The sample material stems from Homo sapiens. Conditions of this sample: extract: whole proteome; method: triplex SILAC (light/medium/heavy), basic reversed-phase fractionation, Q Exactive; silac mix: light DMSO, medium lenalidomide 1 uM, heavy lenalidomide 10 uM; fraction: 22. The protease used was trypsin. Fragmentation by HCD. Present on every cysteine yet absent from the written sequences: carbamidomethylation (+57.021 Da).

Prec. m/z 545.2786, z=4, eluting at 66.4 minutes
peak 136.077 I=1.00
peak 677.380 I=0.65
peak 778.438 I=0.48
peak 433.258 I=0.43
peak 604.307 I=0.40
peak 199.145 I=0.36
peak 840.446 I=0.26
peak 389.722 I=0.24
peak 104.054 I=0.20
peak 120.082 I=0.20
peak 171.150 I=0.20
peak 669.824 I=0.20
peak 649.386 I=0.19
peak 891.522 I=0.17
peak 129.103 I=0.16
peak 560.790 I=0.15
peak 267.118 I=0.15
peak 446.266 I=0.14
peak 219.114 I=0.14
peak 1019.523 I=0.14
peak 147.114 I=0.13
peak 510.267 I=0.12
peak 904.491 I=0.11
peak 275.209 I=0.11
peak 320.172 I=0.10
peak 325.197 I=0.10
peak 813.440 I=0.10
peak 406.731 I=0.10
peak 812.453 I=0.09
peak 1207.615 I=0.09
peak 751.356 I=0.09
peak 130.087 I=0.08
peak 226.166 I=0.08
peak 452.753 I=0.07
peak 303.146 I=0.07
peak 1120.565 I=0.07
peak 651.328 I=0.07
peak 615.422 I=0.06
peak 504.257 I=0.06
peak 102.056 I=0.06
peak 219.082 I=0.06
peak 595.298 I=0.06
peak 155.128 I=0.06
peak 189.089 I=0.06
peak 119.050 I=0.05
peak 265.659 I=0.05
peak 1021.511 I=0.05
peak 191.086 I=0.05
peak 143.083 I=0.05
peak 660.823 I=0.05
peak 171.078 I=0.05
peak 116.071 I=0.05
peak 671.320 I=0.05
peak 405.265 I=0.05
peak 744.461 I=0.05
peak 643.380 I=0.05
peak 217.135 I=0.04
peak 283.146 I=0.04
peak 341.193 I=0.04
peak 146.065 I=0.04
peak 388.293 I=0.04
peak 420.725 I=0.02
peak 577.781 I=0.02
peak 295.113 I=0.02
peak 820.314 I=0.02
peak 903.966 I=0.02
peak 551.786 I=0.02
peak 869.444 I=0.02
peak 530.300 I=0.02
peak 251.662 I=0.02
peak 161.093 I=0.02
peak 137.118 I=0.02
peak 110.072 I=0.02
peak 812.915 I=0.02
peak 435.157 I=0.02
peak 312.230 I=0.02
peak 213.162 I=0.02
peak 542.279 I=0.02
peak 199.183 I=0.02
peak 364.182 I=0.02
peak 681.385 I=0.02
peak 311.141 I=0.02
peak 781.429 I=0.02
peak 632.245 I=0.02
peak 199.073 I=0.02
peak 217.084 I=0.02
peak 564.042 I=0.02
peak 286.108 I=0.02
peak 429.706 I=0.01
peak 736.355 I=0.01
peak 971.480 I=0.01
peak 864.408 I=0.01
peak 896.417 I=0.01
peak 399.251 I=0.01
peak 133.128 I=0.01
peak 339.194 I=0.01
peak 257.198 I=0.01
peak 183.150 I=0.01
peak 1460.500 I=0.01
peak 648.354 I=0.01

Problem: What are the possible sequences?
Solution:
* YRIPFYMSTDCENLLKK [0.99]

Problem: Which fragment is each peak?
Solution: imm(E) 102.056; imm(M) 104.054; imm(F) 120.082; y1-H2O 129.103; y1-NH3 130.087; imm(Y) 136.077; y1 147.114; internal-ST-CO 161.093; internal-ST-H2O 171.078; internal-ST 189.089; internal-MS-CO 191.086; internal-TD-H2O 199.073; internal-TD 217.084; b3++ 217.135; internal-MS 219.082; y2-H2O 257.198; b4++ 265.659; internal-YM-CO 267.118; y2 275.209; internal-FY-CO 283.146; internal-YM 295.113; b2-NH3 303.146; internal-FY 311.141; b2 320.172; b5++ 339.194; y3 388.293; a3 405.265; b6++ 420.725; b3 433.258; internal-MSTD 435.157; y7++ 452.753; y8++ 510.267; y9-H2O++ 551.786; y9++ 560.790; y10-H2O++ 595.298; y10++ 604.307; y5 615.422; a5 649.386; y11-H2O++ 660.823; y11++ 669.824; b5 677.380; y6 744.461; y12++ 751.356; a6 812.453; b6 840.446; y14-H2O++ 864.408; y7 904.491; b7 971.480; y8 1019.523; y9 1120.565; y10 1207.615

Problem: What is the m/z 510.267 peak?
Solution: m/z 510.267: y8++, the last 8 residues (DCENLLKK), charge 2+.